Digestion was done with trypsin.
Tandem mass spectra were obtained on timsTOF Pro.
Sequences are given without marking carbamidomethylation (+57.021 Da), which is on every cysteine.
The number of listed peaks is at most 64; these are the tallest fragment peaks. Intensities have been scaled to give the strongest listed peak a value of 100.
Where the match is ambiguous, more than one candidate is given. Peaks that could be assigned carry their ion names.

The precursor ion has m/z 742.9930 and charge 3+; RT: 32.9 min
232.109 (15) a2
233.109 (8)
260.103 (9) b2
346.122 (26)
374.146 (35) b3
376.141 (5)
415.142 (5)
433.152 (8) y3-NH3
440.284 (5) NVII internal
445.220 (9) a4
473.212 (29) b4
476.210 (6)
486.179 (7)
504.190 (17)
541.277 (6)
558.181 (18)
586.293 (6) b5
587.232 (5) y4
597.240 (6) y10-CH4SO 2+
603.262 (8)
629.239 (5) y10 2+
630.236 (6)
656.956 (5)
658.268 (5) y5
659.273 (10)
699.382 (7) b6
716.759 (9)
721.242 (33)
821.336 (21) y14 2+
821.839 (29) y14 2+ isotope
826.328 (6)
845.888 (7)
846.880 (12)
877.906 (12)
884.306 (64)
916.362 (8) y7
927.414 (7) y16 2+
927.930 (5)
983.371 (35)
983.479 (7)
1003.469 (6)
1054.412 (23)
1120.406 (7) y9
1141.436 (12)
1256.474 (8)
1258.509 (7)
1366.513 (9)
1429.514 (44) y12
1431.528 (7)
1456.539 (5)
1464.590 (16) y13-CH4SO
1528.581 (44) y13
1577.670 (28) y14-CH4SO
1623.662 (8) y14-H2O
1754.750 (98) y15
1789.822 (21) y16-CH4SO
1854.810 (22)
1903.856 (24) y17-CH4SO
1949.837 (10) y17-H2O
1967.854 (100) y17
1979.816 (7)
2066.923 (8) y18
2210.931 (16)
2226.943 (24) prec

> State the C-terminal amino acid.
R, that is, arginine.

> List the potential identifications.
CVNVIIVGDHGM[+15.9949]EEAHCDR (confident, 99%)

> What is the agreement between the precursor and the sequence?
We calculate m/z 742.9945, so the error is -2.0 ppm.

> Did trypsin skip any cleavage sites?
No site was missed.